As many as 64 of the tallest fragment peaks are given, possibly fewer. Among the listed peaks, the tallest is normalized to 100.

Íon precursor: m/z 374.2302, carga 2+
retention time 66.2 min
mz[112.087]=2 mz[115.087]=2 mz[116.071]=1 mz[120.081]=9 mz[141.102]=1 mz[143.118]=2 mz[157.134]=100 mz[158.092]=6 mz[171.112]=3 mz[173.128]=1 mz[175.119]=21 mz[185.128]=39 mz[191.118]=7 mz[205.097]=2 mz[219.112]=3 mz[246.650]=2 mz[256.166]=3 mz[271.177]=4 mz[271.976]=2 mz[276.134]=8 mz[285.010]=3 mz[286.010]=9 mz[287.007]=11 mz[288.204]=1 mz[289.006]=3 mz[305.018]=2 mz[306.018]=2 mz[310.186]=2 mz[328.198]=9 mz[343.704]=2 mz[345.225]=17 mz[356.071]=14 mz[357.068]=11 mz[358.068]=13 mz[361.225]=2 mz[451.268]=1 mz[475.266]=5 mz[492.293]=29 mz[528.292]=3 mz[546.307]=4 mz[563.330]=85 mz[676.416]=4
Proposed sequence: ALAFGLR - 99%
Modifications: none | Monoisotopic mass: 746.4439 Da | Mass error: +2.6 ppm | Bonds covered: 6 of 6 | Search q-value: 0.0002 | Precursor neutral mass: 746.446 Da
Fragment ions:
mz[112.087]=2 [imm R-NH3] mz[115.087]=2 [unknown] mz[116.071]=1 [unknown] mz[120.081]=9 [imm F] mz[141.102]=1 [unknown] mz[143.118]=2 [int GL-CO] mz[157.134]=100 [a2] mz[158.092]=6 [y1-NH3] mz[171.112]=3 [int GL] mz[173.128]=1 [unknown] mz[175.119]=21 [y1] mz[185.128]=39 [b2] mz[191.118]=7 [int AF-CO] mz[205.097]=2 [int FG] mz[219.112]=3 [int AF] mz[246.650]=2 [y4^2] mz[256.166]=3 [b3] mz[271.177]=4 [y2-NH3] mz[271.976]=2 [unknown] mz[276.134]=8 [int AFG] mz[285.010]=3 [unknown] mz[286.010]=9 [unknown] mz[287.007]=11 [unknown] mz[288.204]=1 [y2] mz[289.006]=3 [unknown] mz[305.018]=2 [unknown] mz[306.018]=2 [unknown] mz[310.186]=2 [unknown] mz[328.198]=9 [y3-NH3] mz[343.704]=2 [unknown] mz[345.225]=17 [y3] mz[356.071]=14 [unknown] mz[357.068]=11 [unknown] mz[358.068]=13 [unknown] mz[361.225]=2 [unknown] mz[451.268]=1 [unknown] mz[475.266]=5 [y4-NH3] mz[492.293]=29 [y4] mz[528.292]=3 [unknown] mz[546.307]=4 [y5-NH3] mz[563.330]=85 [y5] mz[676.416]=4 [y6]

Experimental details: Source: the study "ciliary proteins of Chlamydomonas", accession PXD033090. Organism(s): Chlamydomonas reinhardtii. Recorded for this sample: strain: 21gr (CC-1690, mt+); genotype: wild type; material: cilia. Digested with trypsin. Recorded with HCD fragmentation (instrument: Q Exactive HF).